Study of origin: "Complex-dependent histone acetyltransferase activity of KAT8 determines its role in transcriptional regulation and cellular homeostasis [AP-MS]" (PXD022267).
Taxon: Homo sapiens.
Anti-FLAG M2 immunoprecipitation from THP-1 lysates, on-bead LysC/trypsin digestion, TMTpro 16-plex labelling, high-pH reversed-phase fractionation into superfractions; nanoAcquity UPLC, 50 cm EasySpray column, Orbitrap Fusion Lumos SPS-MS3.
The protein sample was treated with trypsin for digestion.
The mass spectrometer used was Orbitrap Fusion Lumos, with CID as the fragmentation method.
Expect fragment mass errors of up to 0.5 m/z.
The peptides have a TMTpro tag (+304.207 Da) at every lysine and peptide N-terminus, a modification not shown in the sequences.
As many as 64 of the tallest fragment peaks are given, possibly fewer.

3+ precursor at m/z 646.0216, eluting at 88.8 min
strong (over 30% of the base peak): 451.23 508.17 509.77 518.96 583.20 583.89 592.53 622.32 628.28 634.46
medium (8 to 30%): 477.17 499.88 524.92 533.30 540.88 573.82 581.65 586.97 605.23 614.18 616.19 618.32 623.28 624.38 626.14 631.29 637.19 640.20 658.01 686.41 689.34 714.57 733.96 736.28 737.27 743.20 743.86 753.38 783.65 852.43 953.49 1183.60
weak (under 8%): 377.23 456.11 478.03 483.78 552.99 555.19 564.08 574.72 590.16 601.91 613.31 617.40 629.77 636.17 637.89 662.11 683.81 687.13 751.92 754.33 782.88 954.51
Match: WVVYTTEMNGK (0.99)
Modified residues: only the fixed ones
Elemental formula: C76[13C]14H140N16[15N]4O24S
Monoisotopic mass: 1935.0421 Da
Error: +0.4 ppm
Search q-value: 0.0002
Species: Homo sapiens
Measured neutral mass: 1935.043 Da
Residues whose order the peaks leave open: W1-V2, T6-E7
Assigned peaks:
| m/z | ion |
|---|---|
| 451.23 | y1 |
| 508.17 | y2 |
| 622.32 | y3 |
| 753.38 | y4 |
| 377.23 | y4 2+ |
| 624.38 | y8 2+ |
| 590.16 | b2 |
| 689.34 | b3 |
| 852.43 | b4 |
| 953.49 | b5 |
| 477.17 | b5 2+ |
| 1183.60 | b7 |
| 592.53 | b7 2+ |
| 658.01 | b8 2+ |
| 743.20 | b10 2+ |
| 605.23 | y3-NH3 |
| 736.28 | y4-NH3 |
| 518.96 | b6-H2O 2+ |
| 583.20 | b7-H2O 2+ |
| 640.20 | prec-H2O 3+ |
| 623.28 | y3 isotope |
| 737.27 | y4-NH3 isotope |
| 754.33 | y4 isotope |
| 954.51 | b5 isotope |